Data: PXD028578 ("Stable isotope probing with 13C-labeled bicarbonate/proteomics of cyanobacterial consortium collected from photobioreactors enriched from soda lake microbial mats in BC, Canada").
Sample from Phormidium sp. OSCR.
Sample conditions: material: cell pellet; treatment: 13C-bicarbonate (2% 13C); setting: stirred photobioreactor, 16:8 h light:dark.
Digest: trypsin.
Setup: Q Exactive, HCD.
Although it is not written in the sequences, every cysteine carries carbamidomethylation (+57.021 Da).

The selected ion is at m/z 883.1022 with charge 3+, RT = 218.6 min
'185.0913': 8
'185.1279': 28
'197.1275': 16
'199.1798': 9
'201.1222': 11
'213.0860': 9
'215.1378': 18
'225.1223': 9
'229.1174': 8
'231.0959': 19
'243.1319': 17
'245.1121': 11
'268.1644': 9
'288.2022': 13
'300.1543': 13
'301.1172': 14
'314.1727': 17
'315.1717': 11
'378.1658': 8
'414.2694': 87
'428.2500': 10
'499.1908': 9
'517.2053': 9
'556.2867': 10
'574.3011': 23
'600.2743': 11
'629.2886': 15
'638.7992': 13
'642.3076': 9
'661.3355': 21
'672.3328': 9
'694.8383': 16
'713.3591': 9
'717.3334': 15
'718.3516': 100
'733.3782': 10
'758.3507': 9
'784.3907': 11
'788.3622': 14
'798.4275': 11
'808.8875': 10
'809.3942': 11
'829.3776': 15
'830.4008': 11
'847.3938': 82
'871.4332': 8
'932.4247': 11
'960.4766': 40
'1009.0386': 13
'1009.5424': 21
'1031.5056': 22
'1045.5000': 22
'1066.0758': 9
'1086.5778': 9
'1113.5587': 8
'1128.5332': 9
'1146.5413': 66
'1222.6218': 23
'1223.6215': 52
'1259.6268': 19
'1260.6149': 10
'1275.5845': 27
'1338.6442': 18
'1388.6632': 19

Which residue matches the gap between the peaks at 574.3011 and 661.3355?
Here the gap is 87.0344, a match for serine (S) with its residue mass of 87.0320.

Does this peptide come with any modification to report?
No, there is none to report.

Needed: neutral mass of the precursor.
With 1.00728 as the proton mass, (m/z − 1.00728) × 3 = 2646.285 Da.

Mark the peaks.
internal-AL (185.13), internal-IT-H2O (197.13), internal-SI (201.12), internal-TE-H2O (213.09), internal-IT (215.14), internal-EL-H2O (225.12), internal-ID (229.12), internal-TE (231.10), internal-EL (243.13), internal-PGI (268.16), internal-IDA (300.15), internal-ALE (314.17), y4 (414.27), b4 (428.25), y5 (574.30), b12-H2O++ (629.29), y6 (661.34), b13++ (694.84), b6 (717.33), y7 (718.35), b7 (788.36), b15++ (808.89), b15++ iso1 (809.39), y8-H2O (829.38), y8 (847.39), b9 (932.42), y9 (960.48), y10 (1031.51), b10 (1045.50), b11-H2O (1128.53), b11 (1146.54), y12 (1259.63), b12 (1275.58), b13 (1388.66)

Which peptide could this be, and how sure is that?
AKIDCEAGSITELIDALEGSCPGIK
Estimated confidence: near certain, 98%